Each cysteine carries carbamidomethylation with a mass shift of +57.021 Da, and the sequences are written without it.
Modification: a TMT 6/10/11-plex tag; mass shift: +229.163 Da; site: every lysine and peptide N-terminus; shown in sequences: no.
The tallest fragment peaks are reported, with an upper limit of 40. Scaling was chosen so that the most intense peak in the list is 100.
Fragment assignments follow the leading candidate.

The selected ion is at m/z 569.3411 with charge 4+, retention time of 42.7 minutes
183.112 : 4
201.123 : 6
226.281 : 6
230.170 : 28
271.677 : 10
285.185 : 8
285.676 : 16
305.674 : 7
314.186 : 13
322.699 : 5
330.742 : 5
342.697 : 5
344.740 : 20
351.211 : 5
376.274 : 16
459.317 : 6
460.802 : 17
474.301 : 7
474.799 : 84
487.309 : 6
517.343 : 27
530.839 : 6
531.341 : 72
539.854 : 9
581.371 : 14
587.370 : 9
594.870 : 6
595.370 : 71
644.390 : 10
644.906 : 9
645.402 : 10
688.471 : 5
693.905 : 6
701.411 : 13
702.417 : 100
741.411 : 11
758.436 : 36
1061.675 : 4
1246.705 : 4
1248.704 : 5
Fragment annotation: y1 +K (376.274) | y2 +T(-18.01) (459.317) | y3 +Q (587.370) | y4 +G (644.390) | y4^2 (322.699) | y5 +G (701.411) | y5^2 (351.211) | y6 +G (758.436) | b2 +TK (688.471) | b2^2 (344.740) | b4^2 +PY (474.799) | b5 +I (1061.675) | b5^2 (531.341) | b6^2 +Q (595.370) | b7^2 +V (644.906) | b8^2 +D (702.417) | y3-H2O^2 (285.185) | y3-NH3^2 (285.676) | y4-NH3^2 (314.186) | y5-NH3^2 (342.697) | y6-NH3 (741.411) | b8-NH3^2 (693.905) | whole tag (230.170) | b7^2+i (645.402)
Call: TKPYIQVDIGGGQT(-18.01)K [fairly high, 90%]
Modifications: dehydration on T14
Chemical formula: C95[13C]12H175N22[15N]3O28
Matched intensity: 80%
Backbone bonds with an ion: 12 of 14
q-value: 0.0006
Observed mass: 2273.335 Da
Stretches of unproven order: T1-K2, P3-Y4

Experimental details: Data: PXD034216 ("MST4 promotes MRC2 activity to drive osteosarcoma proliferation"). The origin of the sample is Homo sapiens. The sample: strain: SaOS-2; material: osteosarcoma cells; tmt mix: MST4 overexpression and empty vector control, three replicates each. The protease used was trypsin. The peptide ions were fragmented by HCD; the mass spectrometer was Orbitrap Fusion.